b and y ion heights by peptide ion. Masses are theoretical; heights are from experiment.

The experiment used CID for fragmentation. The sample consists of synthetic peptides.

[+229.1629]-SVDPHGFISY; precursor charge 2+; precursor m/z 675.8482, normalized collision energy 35
382.197, 10 y3
383.208, 20 b5^2
411.719, 60 b6^2
485.253, 160 b7^2
529.266, 30 y4
531.298, 1000 b3
541.795, 130 b8^2
585.311, 390 b9^2
586.287, 190 y5
628.350, 10 b4
765.409, 60 b5
820.399, 620 y7
822.431, 30 b6
969.499, 20 b7

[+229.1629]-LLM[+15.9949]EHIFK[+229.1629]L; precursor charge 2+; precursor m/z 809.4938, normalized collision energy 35
343.254, 400 b1
456.338, 400 b2
489.360, 200 y2
636.428, 800 y3
732.416, 400 b4
743.946, 1000 b8^2
749.512, 400 y4
869.475, 200 b5
886.571, 600 y5
982.559, 200 b6
1015.614, 200 y6

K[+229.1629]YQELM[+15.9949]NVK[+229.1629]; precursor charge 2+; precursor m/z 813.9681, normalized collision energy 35
376.276, 1000 y1
389.718, 10 b4^2
446.260, 50 b5^2
475.344, 410 y2
489.778, 30 y6^2
521.328, 20 b2
553.807, 10 y7^2
576.800, 50 b7^2
589.387, 110 y3
626.334, 40 b8^2
635.339, 90 y8^2
649.387, 40 b3
736.422, 130 y4
778.430, 70 b4
849.507, 20 y5
891.514, 30 b5
1038.549, 110 b6
1152.592, 200 b7
1251.661, 440 b8
1269.671, 110 y8